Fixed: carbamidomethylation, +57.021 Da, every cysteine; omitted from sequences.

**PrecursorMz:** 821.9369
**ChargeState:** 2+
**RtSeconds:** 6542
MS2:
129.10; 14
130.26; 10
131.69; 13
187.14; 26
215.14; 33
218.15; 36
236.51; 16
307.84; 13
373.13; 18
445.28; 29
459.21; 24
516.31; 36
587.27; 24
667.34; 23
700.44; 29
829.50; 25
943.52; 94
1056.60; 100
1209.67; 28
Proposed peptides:
#1 ITDEQLDQAIANIAK [near certain, 99%]
PTMs: none
Precursor mass error: +1.1 ppm
Bonds covered: 8 of 14
Neutral mass: 1641.859 Da
Explained peaks:
y1-18	129.10
a2	187.14
b2	215.14
y2	218.15
y4	445.28
b4	459.21
y5	516.31
b5	587.27
y7	700.44
y9	943.52
y10	1056.60

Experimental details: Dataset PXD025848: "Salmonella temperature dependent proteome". Derived from Salmonella enterica subsp. enterica serovar Typhimurium str. 14028S. Experimental condition: strain: 14028s (NCTC 12023); genotype: wild type; material: whole cell lysate; treatment: growth temperature 20 °C; medium: LB medium. Proteins were subjected to digestion with trypsin. Acquisition was done on Q Exactive.